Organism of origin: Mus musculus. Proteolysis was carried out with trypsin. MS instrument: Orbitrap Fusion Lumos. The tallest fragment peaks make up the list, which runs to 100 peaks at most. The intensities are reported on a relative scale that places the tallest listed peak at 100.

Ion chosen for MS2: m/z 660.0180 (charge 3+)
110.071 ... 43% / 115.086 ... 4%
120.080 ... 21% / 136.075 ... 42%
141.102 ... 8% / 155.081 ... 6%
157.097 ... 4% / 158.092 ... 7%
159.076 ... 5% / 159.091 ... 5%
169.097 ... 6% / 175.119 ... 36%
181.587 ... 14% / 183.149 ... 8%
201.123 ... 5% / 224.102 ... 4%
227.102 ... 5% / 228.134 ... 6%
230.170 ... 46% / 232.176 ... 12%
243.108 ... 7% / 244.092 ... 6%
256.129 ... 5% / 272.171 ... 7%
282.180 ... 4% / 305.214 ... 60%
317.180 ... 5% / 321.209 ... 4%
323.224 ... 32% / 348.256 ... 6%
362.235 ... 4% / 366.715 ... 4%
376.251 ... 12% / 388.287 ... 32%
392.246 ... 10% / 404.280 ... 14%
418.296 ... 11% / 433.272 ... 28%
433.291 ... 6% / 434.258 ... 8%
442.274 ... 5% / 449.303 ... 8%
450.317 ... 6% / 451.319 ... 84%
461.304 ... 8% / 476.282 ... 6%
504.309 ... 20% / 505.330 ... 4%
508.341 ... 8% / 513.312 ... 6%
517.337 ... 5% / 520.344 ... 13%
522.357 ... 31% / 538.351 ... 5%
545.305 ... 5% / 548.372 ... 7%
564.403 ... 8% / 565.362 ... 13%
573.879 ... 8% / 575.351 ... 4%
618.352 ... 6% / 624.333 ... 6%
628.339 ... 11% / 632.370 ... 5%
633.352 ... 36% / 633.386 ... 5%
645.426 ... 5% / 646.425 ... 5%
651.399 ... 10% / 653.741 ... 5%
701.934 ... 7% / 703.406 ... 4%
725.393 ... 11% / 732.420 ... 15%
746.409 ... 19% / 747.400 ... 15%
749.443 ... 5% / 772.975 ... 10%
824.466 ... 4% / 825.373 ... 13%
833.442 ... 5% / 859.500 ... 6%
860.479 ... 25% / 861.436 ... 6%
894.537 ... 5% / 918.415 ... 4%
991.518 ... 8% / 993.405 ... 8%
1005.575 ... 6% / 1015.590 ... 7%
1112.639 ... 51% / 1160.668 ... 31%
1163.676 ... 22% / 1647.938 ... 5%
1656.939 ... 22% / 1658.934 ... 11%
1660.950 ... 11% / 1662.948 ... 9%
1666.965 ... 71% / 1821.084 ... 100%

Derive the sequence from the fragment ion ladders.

The neutral mass of the precursor (m/z 660.0180, 3+) is 1977.032 Da.

y fragments, read from the C-terminus, starting with one water and one proton (19.018):
y1 451.319: +432.301 = K(+304.21)
y2 565.362: +114.043 = N
y3 725.393: +160.031 = C(+57.02)
y4 824.466: +99.073 = V
Subtract the last y ion from the whole peptide (MH+): 1153.57 = an unread stretch

We read the b series from the N-terminus, starting from a proton (1.007):
b1 433.272: +432.265 = Q with the terminal +304.21
b2 504.309: +71.037 = A
b3 633.352: +129.043 = E
b4 732.420: +99.068 = V
b5 860.479: +128.059 = Q
b6 991.518: +131.039 = M

The complement of y 824.466 lies 163.06 from b 991.518: Y

The match is the peptide [+304.2071]-QAEVQMYVC[+57.0215]NK[+304.2071]. Its calculated mass is 1977.031 Da.

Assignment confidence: 99%
Annotation:
451.319,y1
305.214,cleaved tag
136.075,immonium Y
633.352,b3
433.272,b1
860.479,b5
504.309,b2
732.420,b4
565.362,y2
725.393,y3
991.518,b6
824.466,y4